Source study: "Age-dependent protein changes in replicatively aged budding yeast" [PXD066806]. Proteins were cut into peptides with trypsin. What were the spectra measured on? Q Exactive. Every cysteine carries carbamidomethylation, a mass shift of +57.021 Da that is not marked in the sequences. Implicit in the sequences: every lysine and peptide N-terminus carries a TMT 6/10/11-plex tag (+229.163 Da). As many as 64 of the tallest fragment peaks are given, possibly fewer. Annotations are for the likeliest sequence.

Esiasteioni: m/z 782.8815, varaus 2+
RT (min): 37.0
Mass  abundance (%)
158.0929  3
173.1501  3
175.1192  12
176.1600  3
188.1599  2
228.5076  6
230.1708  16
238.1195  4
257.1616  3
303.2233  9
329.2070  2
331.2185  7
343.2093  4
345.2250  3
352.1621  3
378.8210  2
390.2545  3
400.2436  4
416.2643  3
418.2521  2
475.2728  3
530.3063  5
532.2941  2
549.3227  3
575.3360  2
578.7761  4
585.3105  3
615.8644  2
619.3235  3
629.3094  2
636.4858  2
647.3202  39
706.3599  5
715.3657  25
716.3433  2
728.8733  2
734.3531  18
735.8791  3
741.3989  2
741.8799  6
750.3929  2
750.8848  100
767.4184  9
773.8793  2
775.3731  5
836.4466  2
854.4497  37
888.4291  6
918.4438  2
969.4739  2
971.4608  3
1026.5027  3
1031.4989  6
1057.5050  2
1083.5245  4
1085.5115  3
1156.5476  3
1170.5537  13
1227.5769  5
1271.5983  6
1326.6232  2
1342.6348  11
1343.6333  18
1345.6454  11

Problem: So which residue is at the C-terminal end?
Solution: Arginine (R)

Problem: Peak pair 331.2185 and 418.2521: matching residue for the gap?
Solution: The spacing of 87.0336 matches serine (S), whose residue mass is 87.0320.

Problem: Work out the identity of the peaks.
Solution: 175.1192 [y1 +R] | 345.2250 [y3 +AV] | 416.2643 [y4 +A] | 530.3063 [y5 +N] | 918.4438 [y9] | 331.2185 [b1 +T] | 418.2521 [b2 +S] | 475.2728 [b3 +G] | 532.2941 [b4 +G] | 647.3202 [b5 +D] | 734.3531 [b6 +S] | 158.0929 [y1-NH3] | 257.1616 [y2-NH3] | 400.2436 [b2-H2O] | 629.3094 [b5-H2O] | 716.3433 [b6-H2O] | 303.2233 [a1] | 390.2545 [a2] | 619.3235 [a5] | 706.3599 [a6] | 773.8793 [parent-H2O²⁺] | 230.1708 [tag ion]

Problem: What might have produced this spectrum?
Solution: TSGGDSP(ox)GMNAAVR, probable, 90%; else TSGGDSPGM(ox)NAAVR, unlikely, 5%

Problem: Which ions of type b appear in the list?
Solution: b1, b2, b3, b4, b5 and b6.

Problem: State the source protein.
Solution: ATP-dependent 6-phosphofructokinase subunit alpha (PFK1, P16861), residues 212 to 225.

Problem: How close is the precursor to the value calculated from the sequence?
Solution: Theory gives m/z 782.8830; the error is then -1.9 ppm.